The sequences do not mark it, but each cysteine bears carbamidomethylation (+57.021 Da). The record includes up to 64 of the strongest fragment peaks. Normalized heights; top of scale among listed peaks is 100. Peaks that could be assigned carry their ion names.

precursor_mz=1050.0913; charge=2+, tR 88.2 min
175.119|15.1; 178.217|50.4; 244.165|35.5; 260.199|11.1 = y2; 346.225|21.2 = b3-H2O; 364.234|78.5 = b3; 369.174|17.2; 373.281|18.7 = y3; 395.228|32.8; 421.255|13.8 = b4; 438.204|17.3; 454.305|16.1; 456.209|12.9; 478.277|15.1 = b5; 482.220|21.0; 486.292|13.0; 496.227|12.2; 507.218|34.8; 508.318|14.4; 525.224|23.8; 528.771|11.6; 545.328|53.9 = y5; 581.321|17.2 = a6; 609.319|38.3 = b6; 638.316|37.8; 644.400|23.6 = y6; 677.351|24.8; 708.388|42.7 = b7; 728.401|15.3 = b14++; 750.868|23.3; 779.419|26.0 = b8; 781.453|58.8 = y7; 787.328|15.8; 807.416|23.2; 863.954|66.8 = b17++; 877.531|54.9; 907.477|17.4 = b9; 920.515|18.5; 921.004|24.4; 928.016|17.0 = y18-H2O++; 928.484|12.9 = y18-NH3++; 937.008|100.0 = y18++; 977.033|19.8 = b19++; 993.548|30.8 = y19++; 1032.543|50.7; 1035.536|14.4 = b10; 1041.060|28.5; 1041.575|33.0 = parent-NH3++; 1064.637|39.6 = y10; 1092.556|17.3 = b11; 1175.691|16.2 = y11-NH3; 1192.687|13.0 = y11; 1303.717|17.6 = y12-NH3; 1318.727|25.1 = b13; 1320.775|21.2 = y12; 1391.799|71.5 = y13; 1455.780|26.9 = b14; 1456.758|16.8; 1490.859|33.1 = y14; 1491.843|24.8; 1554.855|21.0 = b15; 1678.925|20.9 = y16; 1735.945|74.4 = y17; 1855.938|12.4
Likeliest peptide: ILHGGMVAQQGLLHVGDIIK, 99%
Mods: none
Calculated monoisotopic mass: 2098.1721 Da
Matched intensity: 63%
Backbone bonds with an ion: 17 of 19
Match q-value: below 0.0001
Organism: Homo sapiens
Observed mass: 2098.168 Da
Order taken from the database: G16-D17

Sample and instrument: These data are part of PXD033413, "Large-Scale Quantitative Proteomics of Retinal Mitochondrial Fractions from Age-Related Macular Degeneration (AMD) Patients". The material is from Homo sapiens. Sample conditions: material: retinal pigment epithelium, organelle-enriched fraction; clinical group: early AMD (Minnesota Grading System stage 2). The protein sample was treated with trypsin for digestion. Instrument | Orbitrap Fusion Lumos.